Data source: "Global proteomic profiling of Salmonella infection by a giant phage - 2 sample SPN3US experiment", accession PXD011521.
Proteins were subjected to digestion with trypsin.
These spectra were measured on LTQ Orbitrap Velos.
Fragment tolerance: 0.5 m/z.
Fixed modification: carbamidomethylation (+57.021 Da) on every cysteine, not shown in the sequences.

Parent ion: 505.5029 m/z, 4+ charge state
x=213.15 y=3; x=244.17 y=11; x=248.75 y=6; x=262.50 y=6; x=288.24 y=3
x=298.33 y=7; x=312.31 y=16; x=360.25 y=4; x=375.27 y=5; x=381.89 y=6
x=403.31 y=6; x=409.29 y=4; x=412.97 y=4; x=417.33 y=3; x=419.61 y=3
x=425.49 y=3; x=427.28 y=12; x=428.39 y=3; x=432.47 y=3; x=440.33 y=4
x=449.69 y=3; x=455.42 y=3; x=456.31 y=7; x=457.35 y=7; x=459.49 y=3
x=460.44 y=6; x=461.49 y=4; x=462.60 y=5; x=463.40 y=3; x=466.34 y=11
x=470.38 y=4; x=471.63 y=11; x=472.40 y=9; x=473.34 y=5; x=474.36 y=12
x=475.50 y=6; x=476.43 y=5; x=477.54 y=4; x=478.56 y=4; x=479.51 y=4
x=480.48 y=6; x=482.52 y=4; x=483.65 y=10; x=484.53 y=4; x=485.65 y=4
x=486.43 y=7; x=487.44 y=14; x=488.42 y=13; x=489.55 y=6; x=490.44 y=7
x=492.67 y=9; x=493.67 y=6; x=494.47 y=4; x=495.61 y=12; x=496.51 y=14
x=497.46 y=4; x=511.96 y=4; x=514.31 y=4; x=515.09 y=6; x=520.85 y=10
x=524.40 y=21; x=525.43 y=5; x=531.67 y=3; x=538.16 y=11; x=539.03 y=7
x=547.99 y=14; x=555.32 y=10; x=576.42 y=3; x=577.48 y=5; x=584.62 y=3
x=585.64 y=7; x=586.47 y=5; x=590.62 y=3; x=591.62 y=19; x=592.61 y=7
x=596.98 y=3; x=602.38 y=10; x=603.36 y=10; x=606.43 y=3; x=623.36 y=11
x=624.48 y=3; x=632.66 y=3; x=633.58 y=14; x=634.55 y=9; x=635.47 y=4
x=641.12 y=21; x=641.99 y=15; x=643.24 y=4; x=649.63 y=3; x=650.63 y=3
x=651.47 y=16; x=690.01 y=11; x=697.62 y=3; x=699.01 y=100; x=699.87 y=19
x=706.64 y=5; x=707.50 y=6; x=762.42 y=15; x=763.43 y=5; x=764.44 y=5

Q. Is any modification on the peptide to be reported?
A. Yes. The peptide carries the following: oxidation on M15.

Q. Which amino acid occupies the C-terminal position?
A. Residue: lysine (K).

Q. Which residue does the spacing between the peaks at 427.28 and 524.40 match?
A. The gap comes to 97.12. The residue that fits is proline (P), residue mass 97.05.

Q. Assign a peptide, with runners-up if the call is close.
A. LVITPVDGSDPYEEM[Oxidation]IPK
Confidence: confident

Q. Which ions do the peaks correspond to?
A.
699.01  y12²⁺
524.40  b5
762.42  y6
547.99  b11²⁺
427.28  b4
244.17  y2
623.36  b6
525.43  b5+i
763.43  y6+i
213.15  b2
428.39  b4+i
624.48  b6+i

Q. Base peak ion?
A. m/z 699.01 is identified as y12²⁺, representing the last 12 residues (DGSDPYEEMIPK), charge 2+.

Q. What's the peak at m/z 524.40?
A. The signal at m/z 524.40 corresponds to b5, namely the first 5 residues (LVITP), charge 1+.

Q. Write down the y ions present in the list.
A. y2, y6 and y12.